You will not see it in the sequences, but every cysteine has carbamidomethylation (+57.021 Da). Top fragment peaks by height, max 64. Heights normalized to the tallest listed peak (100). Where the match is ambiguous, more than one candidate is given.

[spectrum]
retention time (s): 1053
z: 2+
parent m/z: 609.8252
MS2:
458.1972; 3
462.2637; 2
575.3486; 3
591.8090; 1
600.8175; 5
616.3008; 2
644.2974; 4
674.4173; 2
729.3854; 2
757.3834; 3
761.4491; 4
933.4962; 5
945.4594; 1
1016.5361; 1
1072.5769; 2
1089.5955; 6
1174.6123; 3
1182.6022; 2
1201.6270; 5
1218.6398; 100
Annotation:
y(4) 462.2637
y(5) 575.3486
y(6) 674.4173
y(7) 761.4491
y(9) 933.4962
y(10) 1089.5955
b(4) 458.1972
b(6) 644.2974
b(7) 757.3834
b(9) 945.4594
y(10)-NH3 1072.5769
a(6) 616.3008
a(7) 729.3854
p-H2O²⁺ 600.8175
p 1218.6398
Peptide call: ERGDSVISTVR - very high
Mods: none; Cleavages seen: 7 of 10; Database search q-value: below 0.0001; Stretches of unproven order: G3-D4, S8-T9, V10-R11

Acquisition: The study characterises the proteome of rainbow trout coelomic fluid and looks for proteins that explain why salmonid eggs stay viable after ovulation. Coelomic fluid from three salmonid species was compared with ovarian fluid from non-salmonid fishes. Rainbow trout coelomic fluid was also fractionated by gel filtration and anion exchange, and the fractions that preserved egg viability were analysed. The protease here was trypsin. The peptides were measured on timsTOF Pro.